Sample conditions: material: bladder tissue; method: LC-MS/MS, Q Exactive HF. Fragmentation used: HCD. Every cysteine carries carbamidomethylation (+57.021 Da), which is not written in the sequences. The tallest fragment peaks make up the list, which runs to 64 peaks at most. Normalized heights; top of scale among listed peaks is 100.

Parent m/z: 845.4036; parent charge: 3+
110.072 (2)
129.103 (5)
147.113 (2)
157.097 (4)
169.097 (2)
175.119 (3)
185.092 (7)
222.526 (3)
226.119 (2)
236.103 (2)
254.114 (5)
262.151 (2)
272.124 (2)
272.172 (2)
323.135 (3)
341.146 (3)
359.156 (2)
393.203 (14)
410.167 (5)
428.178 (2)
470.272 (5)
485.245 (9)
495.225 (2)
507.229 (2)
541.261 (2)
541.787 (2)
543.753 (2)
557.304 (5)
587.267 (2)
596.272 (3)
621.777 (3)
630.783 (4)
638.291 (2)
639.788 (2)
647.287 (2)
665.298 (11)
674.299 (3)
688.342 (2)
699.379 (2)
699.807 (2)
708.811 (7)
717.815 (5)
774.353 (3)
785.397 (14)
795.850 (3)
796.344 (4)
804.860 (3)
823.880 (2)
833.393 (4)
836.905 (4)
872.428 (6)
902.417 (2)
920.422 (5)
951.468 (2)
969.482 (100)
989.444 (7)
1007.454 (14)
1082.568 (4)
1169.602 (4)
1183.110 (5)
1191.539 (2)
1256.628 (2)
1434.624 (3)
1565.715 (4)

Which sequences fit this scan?
- GPASGHGTPASSPSSSSLPSPMSPTPR, near certain

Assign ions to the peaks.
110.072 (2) [immonium H]
129.103 (5) [?]
147.113 (2) [?]
157.097 (4) [internal SP-CO]
169.097 (2) [internal PA]
175.119 (3) [y1]
185.092 (7) [internal SP]
222.526 (3) [?]
226.119 (2) [b3]
236.103 (2) [?]
254.114 (5) [internal SSP-H2O]
262.151 (2) [?]
272.124 (2) [internal SSP]
272.172 (2) [y2]
323.135 (3) [?]
341.146 (3) [?]
359.156 (2) [internal SSPS]
393.203 (14) [y7²⁺]
410.167 (5) [?]
428.178 (2) [?]
470.272 (5) [y4]
485.245 (9) [y9²⁺]
495.225 (2) [b12-H2O²⁺]
507.229 (2) [b6]
541.261 (2) [?]
541.787 (2) [y10²⁺]
543.753 (2) [b13-H2O²⁺]
557.304 (5) [y5]
587.267 (2) [b14-H2O²⁺]
596.272 (3) [b14²⁺]
621.777 (3) [?]
630.783 (4) [b15-H2O²⁺]
638.291 (2) [?]
639.788 (2) [b15²⁺]
647.287 (2) [b8-H2O]
665.298 (11) [b8]
674.299 (3) [b16-H2O²⁺]
688.342 (2) [y6]
699.379 (2) [?]
699.807 (2) [?]
708.811 (7) [?]
717.815 (5) [b17-H2O²⁺]
774.353 (3) [b18-H2O²⁺]
785.397 (14) [y7]
795.850 (3) [?]
796.344 (4) [?]
804.860 (3) [?]
823.880 (2) [?]
833.393 (4) [b10]
836.905 (4) [?]
872.428 (6) [y8]
902.417 (2) [b11-H2O]
920.422 (5) [b11]
951.468 (2) [y9-H2O]
969.482 (100) [y9]
989.444 (7) [b22²⁺]
1007.454 (14) [b12]
1082.568 (4) [y10]
1169.602 (4) [y11]
1183.110 (5) [?]
1191.539 (2) [b14]
1256.628 (2) [y12]
1434.624 (3) [b17-H2O]
1565.715 (4) [b18]

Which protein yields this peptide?
Palladin (PALLD, Q8WX93), residues 744 to 770.